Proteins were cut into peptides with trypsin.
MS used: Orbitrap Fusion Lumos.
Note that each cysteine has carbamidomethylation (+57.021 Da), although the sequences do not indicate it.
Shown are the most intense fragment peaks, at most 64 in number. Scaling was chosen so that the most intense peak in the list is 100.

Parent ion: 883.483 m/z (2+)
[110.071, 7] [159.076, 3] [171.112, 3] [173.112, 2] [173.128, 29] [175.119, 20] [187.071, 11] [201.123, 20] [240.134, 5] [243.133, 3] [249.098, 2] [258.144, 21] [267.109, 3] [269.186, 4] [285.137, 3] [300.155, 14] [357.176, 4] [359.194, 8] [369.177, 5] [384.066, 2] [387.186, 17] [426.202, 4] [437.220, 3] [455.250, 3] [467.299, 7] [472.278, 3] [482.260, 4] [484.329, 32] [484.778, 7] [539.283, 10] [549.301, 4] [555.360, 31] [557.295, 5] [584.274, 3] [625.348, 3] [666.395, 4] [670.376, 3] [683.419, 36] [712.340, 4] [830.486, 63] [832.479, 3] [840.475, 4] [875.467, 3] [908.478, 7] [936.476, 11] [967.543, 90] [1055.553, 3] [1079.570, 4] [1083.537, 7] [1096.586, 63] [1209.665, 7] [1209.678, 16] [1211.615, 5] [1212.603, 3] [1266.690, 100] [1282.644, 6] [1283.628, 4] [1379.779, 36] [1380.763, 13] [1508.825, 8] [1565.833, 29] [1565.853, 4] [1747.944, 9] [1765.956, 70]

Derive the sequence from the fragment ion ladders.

The precursor at m/z 883.483, charge 2+, has a neutral mass of 1764.951 Da.

y ions read from the C-terminal end; the starting point is water plus a proton (19.018):
y1 175.119: +156.101 = R
y? 484.329: +309.210 = an unread stretch
y? 555.360: +71.031 = A
y? 683.419: +128.059 = Q
y? 830.486: +147.067 = F
y? 967.543: +137.057 = H
y? 1096.586: +129.043 = E
y? 1209.678: +113.092 = L/I
y? 1266.690: +57.012 = G
y? 1379.779: +113.089 = L/I
y? 1508.825: +129.046 = E
y? 1565.853: +57.028 = G
Step from the final y ion to the whole peptide (MH+): 200.11 = a gap (could be L/I + S, or T + V, in either order)

In the b series, reading runs from the N-terminus and begins at a proton (1.007):
b2 201.123: +200.116 = a gap (could be L/I + S, or T + V, in either order)
b3 258.144: +57.021 = G
b4 387.186: +129.042 = E
b6 557.295: +170.109 = a gap (could be A + V, or G + L/I, in either order)
b7 670.376: +113.081 = L/I
b9 936.476: +266.100 = a gap (could be E + H, in either order)
b10 1083.537: +147.061 = F
b11 1211.615: +128.078 = Q
b12 1282.644: +71.029 = A

Putting the steps together: [gap 200.116]GELGLEHFQA[gap 309.210]R. This is not a full sequence. L is written for L/I.

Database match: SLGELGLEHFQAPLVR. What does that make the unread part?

SL weighs 200.116, for the gap of 200.116.
PLV weighs 309.205, for the gap of 309.210.
Total: 1764.952 Da calculated, 1764.951 Da from the precursor.

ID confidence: 99%
Assignments: 175.12 y1, 484.33 y4, 555.36 y5, 683.42 y6, 830.49 y7, 967.54 y8, 1096.59 y9, 1209.68 y10, 1266.69 y11, 1379.78 y12, 1508.83 y13, 1565.85 y14, 201.12 b2, 258.14 b3, 387.19 b4, 557.30 b6, 670.38 b7, 936.48 b9, 1083.54 b10, 1211.62 b11, 1282.64 b12, 467.30 y4-NH3, 666.40 y6-NH3, 1079.57 y9-NH3, 240.13 b3-H2O, 369.18 b4-H2O, 482.26 b5-H2O, 539.28 b6-H2O, 173.13 a2, 359.19 a4, 908.48 a9, 1055.55 a10, 1765.96 parent, 159.08 internal GE-CO, 171.11 internal LG, 187.07 internal GE, 243.13 internal EL, 249.10 internal EH-H2O, 267.11 internal EH, 300.16 internal LGE, 357.18 internal GELG, 110.07 imm H